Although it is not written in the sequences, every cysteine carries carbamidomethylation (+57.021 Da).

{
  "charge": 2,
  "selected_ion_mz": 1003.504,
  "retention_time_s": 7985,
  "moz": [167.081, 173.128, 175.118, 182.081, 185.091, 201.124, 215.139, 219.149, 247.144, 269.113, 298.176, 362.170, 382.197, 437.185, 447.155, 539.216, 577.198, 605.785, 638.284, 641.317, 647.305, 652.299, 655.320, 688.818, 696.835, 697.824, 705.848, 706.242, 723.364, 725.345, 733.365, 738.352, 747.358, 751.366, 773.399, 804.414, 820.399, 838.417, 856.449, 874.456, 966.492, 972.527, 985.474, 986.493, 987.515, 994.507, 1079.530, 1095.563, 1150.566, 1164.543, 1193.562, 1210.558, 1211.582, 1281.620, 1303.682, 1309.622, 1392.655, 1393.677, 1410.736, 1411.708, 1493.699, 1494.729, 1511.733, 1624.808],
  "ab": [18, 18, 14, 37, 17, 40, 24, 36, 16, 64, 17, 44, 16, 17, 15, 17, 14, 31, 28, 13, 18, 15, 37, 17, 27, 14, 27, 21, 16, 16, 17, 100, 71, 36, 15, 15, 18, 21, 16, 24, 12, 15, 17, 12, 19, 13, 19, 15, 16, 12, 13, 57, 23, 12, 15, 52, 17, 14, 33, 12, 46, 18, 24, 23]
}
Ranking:
#1 VFDFELSKEDVTTLLSY	firm
Calculated monoisotopic mass: 2004.9932 Da; Backbone bonds with an ion: 12 of 16; Protein match: aldose reductase (Akr1b1, G3HH30); Taxon: Cricetulus griseus; Peptide ends: one end was not made by the enzyme; Order taken from the database: V1-F2, F4-E5, S7-K8, E9-D10
What each peak is:
182.081: y1
269.113: y2
382.197: y3
247.144: b2
362.170: b3
638.284: b5
751.366: b6
966.492: b8
1210.558: b10
605.785: b10++
1309.622: b11
655.320: b11++
705.848: b12++
1511.733: b13
1624.808: b14
1392.655: b12-H2O
696.835: b12-H2O++
747.358: b13-H2O++
219.149: a2
994.507: p-H2O++
173.128: internal LS-CO
201.124: internal LS
215.139: internal TL
539.216: internal FDFE

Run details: Material from Cricetulus griseus was analysed. Conditions of this sample: strain: CHO-K1 (monoclonal antibody producing); material: cells; medium: SFM-II; treatment: temperature shift to 31 °C. Enzymatic digestion was performed using trypsin. The fragmentation method was HCD, and the measurements were made on Orbitrap Eclipse.